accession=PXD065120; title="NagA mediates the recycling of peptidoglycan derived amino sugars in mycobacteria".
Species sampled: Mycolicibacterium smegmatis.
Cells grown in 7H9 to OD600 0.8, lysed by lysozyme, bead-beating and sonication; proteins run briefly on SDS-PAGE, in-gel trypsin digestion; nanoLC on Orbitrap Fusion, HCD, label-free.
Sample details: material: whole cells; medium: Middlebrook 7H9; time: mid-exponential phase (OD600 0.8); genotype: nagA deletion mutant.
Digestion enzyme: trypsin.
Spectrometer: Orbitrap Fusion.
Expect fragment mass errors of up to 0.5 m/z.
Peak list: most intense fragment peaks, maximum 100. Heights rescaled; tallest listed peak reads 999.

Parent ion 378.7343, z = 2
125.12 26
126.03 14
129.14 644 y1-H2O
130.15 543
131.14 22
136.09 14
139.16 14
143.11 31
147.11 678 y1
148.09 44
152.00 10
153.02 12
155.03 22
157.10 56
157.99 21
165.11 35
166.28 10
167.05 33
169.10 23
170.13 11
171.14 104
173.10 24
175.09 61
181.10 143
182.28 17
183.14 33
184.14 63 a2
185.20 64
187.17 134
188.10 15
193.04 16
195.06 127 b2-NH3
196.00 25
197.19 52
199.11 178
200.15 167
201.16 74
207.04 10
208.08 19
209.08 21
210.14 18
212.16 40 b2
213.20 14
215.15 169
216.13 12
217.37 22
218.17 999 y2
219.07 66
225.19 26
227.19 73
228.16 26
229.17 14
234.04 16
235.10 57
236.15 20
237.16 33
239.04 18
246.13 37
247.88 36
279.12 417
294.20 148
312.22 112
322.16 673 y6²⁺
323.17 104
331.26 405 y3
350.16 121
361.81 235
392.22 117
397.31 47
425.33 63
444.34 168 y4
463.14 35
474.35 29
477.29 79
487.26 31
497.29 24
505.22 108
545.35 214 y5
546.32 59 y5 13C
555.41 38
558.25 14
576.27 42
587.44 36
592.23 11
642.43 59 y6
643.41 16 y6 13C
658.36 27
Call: NPTLLAK
Probability: 99%
Mods: none; Intensity explained: 47%; Bonds covered: 6 of 6; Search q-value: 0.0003; Measured neutral mass: 755.454 Da